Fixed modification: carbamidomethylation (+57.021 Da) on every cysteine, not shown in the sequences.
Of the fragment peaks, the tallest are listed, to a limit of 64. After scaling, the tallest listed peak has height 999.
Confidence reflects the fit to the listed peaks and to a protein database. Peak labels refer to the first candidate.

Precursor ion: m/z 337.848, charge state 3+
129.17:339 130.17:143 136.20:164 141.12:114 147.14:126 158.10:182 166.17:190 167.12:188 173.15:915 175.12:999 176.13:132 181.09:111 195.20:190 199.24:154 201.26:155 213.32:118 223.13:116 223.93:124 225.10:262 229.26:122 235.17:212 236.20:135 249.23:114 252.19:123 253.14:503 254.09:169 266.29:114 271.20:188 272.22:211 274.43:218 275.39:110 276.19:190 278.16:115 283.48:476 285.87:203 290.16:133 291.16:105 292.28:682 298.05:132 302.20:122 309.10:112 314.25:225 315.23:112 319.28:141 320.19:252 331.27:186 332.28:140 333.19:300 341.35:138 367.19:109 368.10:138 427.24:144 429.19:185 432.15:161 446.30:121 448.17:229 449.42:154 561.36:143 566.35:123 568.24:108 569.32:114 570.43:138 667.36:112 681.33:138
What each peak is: 175.12 y1 +R | 331.27 y2 +R | 446.30 y3 +D | 292.28 y4++ +H | 201.26 b2 +IS | 314.25 b3 +L | 566.35 b5 +DH | 681.33 b6 +D | 173.15 a2 | 429.19 b4 or y3-NH3
Likeliest peptide: ISLDHDRR (0.98)
Bond coverage: 6 of 7 | Source protein: E3 ubiquitin-protein ligase listerin (LTN1, O94822) | Location: 113-120

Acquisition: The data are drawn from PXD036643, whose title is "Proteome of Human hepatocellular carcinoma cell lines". Origin (species): Homo sapiens. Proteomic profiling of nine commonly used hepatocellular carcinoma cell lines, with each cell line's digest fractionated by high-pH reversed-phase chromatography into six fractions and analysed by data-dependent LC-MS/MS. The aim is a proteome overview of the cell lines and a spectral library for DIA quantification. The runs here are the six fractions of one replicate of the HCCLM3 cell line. The digest was prepared with trypsin. Setup: Q Exactive HF, HCD. Fragments were measured at unit resolution, so match them within 0.5 m/z.